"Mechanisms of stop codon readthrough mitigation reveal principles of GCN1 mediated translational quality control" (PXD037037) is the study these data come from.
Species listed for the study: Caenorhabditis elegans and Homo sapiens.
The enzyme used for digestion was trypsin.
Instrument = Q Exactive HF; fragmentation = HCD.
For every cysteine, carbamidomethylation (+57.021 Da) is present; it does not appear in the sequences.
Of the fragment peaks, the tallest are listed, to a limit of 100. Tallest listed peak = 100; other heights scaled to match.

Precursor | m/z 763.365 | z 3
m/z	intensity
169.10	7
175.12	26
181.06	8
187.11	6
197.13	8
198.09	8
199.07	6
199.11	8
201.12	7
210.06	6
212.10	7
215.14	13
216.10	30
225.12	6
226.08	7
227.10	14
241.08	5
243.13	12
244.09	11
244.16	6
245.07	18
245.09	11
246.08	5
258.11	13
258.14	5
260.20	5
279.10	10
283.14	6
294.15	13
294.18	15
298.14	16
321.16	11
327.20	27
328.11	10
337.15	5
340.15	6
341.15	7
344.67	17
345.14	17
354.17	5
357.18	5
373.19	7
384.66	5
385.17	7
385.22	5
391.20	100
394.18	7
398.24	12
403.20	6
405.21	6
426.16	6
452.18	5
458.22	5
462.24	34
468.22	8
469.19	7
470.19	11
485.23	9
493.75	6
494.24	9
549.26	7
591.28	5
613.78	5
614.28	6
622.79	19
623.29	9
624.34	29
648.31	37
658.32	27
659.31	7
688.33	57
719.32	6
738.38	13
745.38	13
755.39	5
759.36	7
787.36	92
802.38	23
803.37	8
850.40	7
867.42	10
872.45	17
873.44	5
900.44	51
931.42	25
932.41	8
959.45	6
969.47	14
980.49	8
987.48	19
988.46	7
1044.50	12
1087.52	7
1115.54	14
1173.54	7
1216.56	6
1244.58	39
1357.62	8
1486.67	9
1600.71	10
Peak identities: {"y2": 294.15, "y3": 391.20, "y4": 462.24, "y5": 591.28, "y6": 688.33, "y6(2+)": 344.67, "y7": 802.38, "y8": 931.42, "y9": 1044.50, "y10": 1173.54, "b3": 385.22, "b6": 658.32, "b7": 787.36, "b7(2+)": 394.18, "b8": 900.44, "b9": 987.48, "b9(2+)": 494.24, "b10": 1115.54, "b11": 1244.58, "b11(2+)": 622.79, "y3-64": 327.20, "y4-64": 398.24, "y6-64": 624.34, "y7-64": 738.38, "y8-64": 867.42, "b7-18(2+)": 385.17, "b9-18": 969.47, "b9-18(2+)": 485.23, "b10-18(2+)": 549.26, "b11-18(2+)": 613.78, "b11-17(2+)": 614.28, "a8": 872.45, "internal AP": 169.10, "internal SQ-18": 198.09, "internal PE-28": 199.11, "internal IS": 201.12, "internal NP": 212.10, "internal EI-28": 215.14, "internal SQ": 216.10, "internal EI-18": 225.12, "internal EN-18": 226.08, "internal PE": 227.10, "internal EI": 243.13, "internal EN": 244.09, "internal PM[Oxidation]": 245.09, "internal QE": 258.11, "internal PEA": 298.14, "internal ENP": 341.15, "internal LEN": 357.18, "internal EISQ": 458.22}
Proposed sequence: LRDGTDEISQELENPEAPM[Oxidation]K (0.99)
Modified residues: oxidation on M19 | Formula: C94H154N26O38S | Calculated mass: 2287.0638 Da | Share of listed intensity explained: 68% | Bond coverage: 14 of 19 | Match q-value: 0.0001 | Organism: Caenorhabditis elegans | Residues the ladder does not order: L1-D3, G4-D6, M19-K20